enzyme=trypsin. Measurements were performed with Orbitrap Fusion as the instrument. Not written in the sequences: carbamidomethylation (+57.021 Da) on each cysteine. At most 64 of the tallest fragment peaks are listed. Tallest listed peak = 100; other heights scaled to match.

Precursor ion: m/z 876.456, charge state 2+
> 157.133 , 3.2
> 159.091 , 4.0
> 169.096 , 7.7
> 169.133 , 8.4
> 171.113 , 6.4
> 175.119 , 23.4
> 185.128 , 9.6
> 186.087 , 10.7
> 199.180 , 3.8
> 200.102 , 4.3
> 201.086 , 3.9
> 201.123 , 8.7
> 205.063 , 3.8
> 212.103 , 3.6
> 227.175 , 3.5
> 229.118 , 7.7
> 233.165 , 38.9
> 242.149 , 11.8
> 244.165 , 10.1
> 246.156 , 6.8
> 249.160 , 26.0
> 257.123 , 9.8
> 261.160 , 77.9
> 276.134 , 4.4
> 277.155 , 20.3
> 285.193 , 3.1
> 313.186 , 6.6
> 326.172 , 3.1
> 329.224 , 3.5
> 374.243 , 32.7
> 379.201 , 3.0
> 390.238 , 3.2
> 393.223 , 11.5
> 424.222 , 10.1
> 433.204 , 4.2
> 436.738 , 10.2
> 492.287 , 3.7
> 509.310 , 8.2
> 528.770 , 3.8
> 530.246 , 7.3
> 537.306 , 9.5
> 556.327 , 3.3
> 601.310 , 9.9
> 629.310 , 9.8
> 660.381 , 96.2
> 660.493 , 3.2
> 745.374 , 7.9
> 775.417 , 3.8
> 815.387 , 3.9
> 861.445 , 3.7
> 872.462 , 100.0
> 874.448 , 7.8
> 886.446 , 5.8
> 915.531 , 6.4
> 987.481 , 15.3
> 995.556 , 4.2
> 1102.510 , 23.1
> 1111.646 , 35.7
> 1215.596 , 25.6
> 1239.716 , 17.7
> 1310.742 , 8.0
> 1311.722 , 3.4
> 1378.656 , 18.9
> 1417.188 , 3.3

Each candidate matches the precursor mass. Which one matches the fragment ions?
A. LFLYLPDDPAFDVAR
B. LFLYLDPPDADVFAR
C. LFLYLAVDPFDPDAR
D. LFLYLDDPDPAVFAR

D, which is LFLYLDDPDPAVFAR.

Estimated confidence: confident, 99%
Peak identities: 175.12 [y1] | 246.16 [y2] | 393.22 [y3] | 492.29 [y4] | 660.38 [y6] | 872.46 [y8] | 436.74 [y8²⁺] | 987.48 [y9] | 1102.51 [y10] | 1215.60 [y11] | 1378.66 [y12] | 261.16 [b2] | 374.24 [b3] | 537.31 [b4] | 379.20 [y7-H2O²⁺] | 233.17 [a2] | 509.31 [a4] | 169.10 [internal-PA] | 171.11 [internal-AV] | 201.12 [internal-LD-CO] | 229.12 [internal-LD] | 249.16 [internal-LY-CO] | 277.16 [internal-LY] | 390.24 [internal-LYL] | 424.22 [internal-FLY]